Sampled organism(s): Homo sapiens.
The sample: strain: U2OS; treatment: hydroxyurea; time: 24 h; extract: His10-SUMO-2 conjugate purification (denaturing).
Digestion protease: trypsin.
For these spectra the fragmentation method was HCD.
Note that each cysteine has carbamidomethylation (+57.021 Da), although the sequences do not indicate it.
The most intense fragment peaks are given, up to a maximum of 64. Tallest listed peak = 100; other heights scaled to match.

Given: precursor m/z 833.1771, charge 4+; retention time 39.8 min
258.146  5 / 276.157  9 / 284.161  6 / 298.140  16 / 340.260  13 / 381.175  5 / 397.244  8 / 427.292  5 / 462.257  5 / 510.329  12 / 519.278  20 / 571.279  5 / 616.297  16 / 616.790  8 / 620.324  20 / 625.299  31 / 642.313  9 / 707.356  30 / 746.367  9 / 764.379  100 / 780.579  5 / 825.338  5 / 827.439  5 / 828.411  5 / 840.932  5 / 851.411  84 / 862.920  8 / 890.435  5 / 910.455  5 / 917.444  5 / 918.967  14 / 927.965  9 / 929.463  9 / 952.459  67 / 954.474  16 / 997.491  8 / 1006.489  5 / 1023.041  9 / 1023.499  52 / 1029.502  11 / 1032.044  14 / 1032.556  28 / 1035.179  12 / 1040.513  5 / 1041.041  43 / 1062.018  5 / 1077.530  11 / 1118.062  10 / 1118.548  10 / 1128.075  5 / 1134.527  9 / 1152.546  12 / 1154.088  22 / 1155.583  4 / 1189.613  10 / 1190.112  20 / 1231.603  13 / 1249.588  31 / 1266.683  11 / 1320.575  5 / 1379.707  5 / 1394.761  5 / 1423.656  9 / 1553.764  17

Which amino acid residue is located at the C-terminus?
Lysine, K.

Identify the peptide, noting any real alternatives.
LIISTPNQRNEKPTQSVSSPEATSGSTGSVEK
Reliability: 99%

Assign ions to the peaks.
258.146 = y2-18, 276.157 = y2, 298.140 = internal PEA, 340.260 = b3, 427.292 = b4, 462.257 = y4, 510.329 = b5-18, 519.278 = y5, 616.297 = y13-18^2, 616.790 = y13-17^2, 620.324 = y6, 625.299 = y13^2, 707.356 = y7, 746.367 = y8-18, 764.379 = y8, 851.411 = y9, 952.459 = y10, 997.491 = y29^3, 1023.499 = y11, 1032.044 = b19-18^2, 1032.556 = b19-17^2, 1035.179 = y30^3, 1041.041 = b19^2, 1134.527 = y12-18, 1152.546 = y12, 1154.088 = b21^2, 1189.613 = b22^2, 1190.112 = b22^2 13C, 1249.588 = y13, 1266.683 = b11, 1394.761 = b12, 1423.656 = y15